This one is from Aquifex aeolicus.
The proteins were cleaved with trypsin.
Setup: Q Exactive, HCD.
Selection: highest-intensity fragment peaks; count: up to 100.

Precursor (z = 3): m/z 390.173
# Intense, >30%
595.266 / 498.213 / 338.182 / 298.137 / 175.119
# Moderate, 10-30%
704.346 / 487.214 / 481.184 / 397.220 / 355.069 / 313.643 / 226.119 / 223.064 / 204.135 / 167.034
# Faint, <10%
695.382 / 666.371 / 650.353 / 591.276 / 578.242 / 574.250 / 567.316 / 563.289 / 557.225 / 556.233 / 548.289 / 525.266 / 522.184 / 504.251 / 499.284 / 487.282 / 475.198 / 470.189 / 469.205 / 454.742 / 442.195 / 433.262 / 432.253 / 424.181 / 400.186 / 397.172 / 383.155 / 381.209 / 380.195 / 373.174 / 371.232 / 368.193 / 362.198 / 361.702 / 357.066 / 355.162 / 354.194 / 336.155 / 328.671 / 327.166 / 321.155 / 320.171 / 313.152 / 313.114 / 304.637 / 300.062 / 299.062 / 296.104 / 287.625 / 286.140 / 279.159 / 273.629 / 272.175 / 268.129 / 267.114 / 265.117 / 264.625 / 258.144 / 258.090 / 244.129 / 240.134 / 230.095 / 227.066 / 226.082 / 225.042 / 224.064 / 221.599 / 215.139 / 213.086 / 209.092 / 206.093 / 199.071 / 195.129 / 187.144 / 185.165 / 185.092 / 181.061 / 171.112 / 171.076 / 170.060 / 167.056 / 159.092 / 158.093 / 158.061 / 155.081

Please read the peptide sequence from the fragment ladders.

Neutral precursor mass: 1167.497 Da, from m/z 390.173 at charge 3+.

y ladder from the C-terminus, baseline water + proton = 19.018:
y1 175.119: +156.101 = R
y2 338.182: +163.063 = Y
y3 498.213: +160.031 = C(+57.02)
y4 595.266: +97.053 = P
MH+ minus the last y ion: 573.24 = unidentified residues

The b ions, taken from the N-terminus, build up from a proton (1.007):
b2 244.129: +243.122 = a gap that could be D + K, or R + S
b3 373.174: +129.045 = E
b4 487.214: +114.040 = N
b5 574.250: +87.036 = S

So far the sequence reads (243.122 Da)ENSPC(+57.02)YR, with masses in place of the unread parts.

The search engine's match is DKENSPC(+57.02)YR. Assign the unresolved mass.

- DK: calculated 243.122, observed 243.122
The whole peptide comes to 1167.498 Da, against 1167.497 measured.

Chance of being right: 99%
Peaks accounted for:
y1-NH3: 158.093
y1: 175.119
internal SP: 185.092
b2-H2O: 226.119
internal PC(+57.02)-CO: 230.095
internal KE-H2O: 240.134
b2: 244.129
internal PC(+57.02): 258.090
internal KE: 258.144
b5 2+: 287.625
y4 2+: 298.137
y2-H2O: 320.171
y2-NH3: 321.155
b6 2+: 336.155
y2: 338.182
b3-H2O: 355.162
b3: 373.174
b4-H2O: 469.205
b4-NH3: 470.189
y3-NH3: 481.184
b4: 487.214
y3: 498.213
b5-H2O: 556.233
b5-NH3: 557.225
b5: 574.250
y4-NH3: 578.242
y4: 595.266